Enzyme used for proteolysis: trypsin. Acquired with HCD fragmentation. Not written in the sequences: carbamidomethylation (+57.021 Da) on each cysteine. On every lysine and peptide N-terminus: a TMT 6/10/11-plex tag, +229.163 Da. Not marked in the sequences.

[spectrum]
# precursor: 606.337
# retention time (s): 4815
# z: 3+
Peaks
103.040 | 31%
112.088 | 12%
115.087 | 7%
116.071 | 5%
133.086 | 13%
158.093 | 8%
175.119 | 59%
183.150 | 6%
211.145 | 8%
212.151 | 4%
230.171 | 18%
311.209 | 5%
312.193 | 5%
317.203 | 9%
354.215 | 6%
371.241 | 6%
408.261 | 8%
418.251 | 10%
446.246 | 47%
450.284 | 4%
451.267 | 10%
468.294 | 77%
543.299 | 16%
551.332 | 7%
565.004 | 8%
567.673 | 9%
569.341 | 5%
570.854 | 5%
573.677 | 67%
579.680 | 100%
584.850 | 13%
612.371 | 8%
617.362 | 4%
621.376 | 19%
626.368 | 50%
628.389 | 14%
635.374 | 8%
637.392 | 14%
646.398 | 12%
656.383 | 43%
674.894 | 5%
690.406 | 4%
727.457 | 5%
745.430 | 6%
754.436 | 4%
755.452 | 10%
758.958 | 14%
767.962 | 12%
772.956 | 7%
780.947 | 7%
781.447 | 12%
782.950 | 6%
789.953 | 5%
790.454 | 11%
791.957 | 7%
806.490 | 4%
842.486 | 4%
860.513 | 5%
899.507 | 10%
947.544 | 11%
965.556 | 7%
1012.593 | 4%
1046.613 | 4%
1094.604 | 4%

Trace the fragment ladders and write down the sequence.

The precursor ion (m/z 606.337, charge 3+) has a neutral mass of 1815.989 Da.

Reading from the C-terminal end, the y series starts at water plus a proton (19.018):
y1 175.119: +156.101 = R
y3 371.241: +196.122 = tentatively P + V, order unknown
y4 468.294: +97.053 = P
From the final y ion to the full peptide (MH+): 1348.70 = residues left unassigned

b series, read from the N-terminus, beginning at a proton (1.007):
b1 317.203: +316.196 = S with the terminal +229.16
b2 446.246: +129.043 = E
b3 543.299: +97.053 = P
b4 656.383: +113.084 = L/I
b5 755.452: +99.069 = V
b6 842.486: +87.034 = S
b7 899.507: +57.021 = G
b8 1012.593: +113.086 = L/I

Across the two ladders, b 1012.593 to the complement of y 468.294: 337.12 = residues left unassigned

From these steps alone: SEPLVSGL[337.12 Da]P[196.122 Da]R. Read L as L or I.

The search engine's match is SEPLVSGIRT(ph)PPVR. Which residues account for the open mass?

RT(ph) weighs 337.115, for the gap of 337.12.
PV weighs 196.121, for the gap of 196.122.
Calculated mass 1815.981 Da; observed 1815.989 Da.

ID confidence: 0.99
Peak labels:
- imm(R-NH3), 112.088
- y1-NH3, 158.093
- y1, 175.119
- internal-PL-CO, 183.150
- internal-PL, 211.145
- tag ion, 230.171
- b1, 317.203
- y3-NH3, 354.215
- y3, 371.241
- a2, 418.251
- b2, 446.246
- y4-H2O, 450.284
- y4-NH3, 451.267
- y4, 468.294
- b3, 543.299
- y5-H3PO4, 551.332
- parent-H3PO4³⁺, 573.677
- b9²⁺, 584.850
- b10-H3PO4²⁺, 626.368
- a4, 628.389
- y12-H3PO4²⁺, 637.392
- b4, 656.383
- b11-H3PO4²⁺, 674.894
- a5, 727.457
- b5, 755.452
- b13-H3PO4²⁺, 772.956
- b6, 842.486
- b7, 899.507
- b8, 1012.593